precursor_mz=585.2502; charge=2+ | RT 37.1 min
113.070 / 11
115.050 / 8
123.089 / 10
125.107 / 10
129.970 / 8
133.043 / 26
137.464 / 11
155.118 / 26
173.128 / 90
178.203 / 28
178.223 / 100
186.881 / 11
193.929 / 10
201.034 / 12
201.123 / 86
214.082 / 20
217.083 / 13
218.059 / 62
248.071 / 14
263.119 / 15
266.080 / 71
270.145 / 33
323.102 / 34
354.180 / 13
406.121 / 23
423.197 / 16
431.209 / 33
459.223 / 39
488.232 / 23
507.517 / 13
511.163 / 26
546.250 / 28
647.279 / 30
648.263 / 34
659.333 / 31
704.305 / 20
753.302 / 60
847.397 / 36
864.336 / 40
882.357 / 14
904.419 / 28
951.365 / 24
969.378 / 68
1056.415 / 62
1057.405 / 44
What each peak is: {"266.080": "y2 +C(+57.02)S", "323.102": "y3 +G", "511.163": "y5 +GM", "753.302": "y6 +K(+114.04)", "969.378": "y8 +SE", "1056.415": "y9 +S", "201.123": "b2 +LS", "659.333": "b5 +SEK(+114.04)", "847.397": "b7 +GM", "904.419": "b8 +G", "248.071": "y2-H2O", "864.336": "y7-H2O", "951.365": "y8-H2O", "270.145": "b3-H2O", "173.128": "a2", "217.083": "SE internal", "218.059": "GC(+57.02) internal", "406.121": "GMGC(+57.02) internal", "431.209": "K(+114.04)GM internal", "459.223": "SEK(+114.04) internal", "488.232": "K(+114.04)GMG internal", "546.250": "SSEK(+114.04) internal", "133.043": "imm C(cam)"}
Peptide call: LSSEK(+114.04)GMGC(+57.02)S - 0.99
PTMs: a diglycine remnant of ubiquitin on K5 and carbamidomethylation on C9
Calculated mass: 1168.4853 Da
Precursor error: +0.5 ppm
Share of listed intensity explained: 67%
Bond coverage: 6 of 9
Protein match: Poly(rC)-binding protein 1 (PCBP1, Q15365)
Location: 347-356
Observed mass: 1168.486 Da

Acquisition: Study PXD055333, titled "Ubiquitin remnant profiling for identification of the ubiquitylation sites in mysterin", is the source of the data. Source species: Homo sapiens. Conditions of this sample: strain: HEK293T; material: cells; genotype: mysterin ATPase mutant (K2426A/K2775A) overexpression; extract: K-ε-GG ubiquitin remnant peptide enrichment. Protease for the digest: trypsin. The spectra come from Orbitrap Fusion Lumos, and fragmentation was by HCD.